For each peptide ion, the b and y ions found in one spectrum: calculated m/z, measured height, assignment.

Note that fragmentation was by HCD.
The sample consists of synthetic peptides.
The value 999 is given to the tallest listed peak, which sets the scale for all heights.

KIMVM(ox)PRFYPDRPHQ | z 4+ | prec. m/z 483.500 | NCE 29
[
	147.076 (999) [y1]
	242.186 (150) [b2]
	269.148 (91) [y4^2]
	284.135 (70) [y2]
	375.188 (94) [y6^2]
	381.188 (40) [y3]
	427.228 (31) [b10^3]
	520.258 (203) [y12^3]
	537.289 (92) [y4]
	549.955 (35) [b13^3]
	563.938 (796) [y13^3]
	591.812 (37) [b9^2]
	595.641 (446) [b14^3]
	601.633 (427) [y14^3]
	619.331 (72) [b5]
	652.316 (101) [y5]
	656.831 (229) [y10^2]
	697.852 (48) [b11^2]
	730.349 (365) [y11^2]
	749.369 (145) [y6]
	779.883 (538) [y12^2]
	845.403 (377) [y13^2]
]

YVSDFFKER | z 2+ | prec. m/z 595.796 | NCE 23
[
	175.119 (64) [y1]
	263.139 (296) [b2]
	304.162 (24) [y2]
	350.171 (40) [b3]
	363.700 (11) [y5^2]
	421.214 (22) [y6^2]
	432.257 (40) [y3]
	464.730 (523) [y7^2]
	514.264 (172) [y8^2]
	579.325 (90) [y4]
	612.266 (24) [b5]
	726.393 (124) [y5]
	759.335 (14) [b6]
	841.420 (90) [y6]
	928.452 (999) [y7]
	1016.472 (40) [b8]
	1027.521 (39) [y8]
]

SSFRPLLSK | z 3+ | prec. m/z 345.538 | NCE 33
[
	147.113 (999) [y1]
	175.071 (184) [b2]
	234.145 (690) [y2]
	288.150 (80) [b5^2]
	347.229 (180) [y3]
	357.237 (70) [y6^2]
	430.771 (172) [y7^2]
	474.287 (139) [y8^2]
	478.241 (114) [b4]
	557.366 (187) [y5]
	801.462 (81) [b7]
]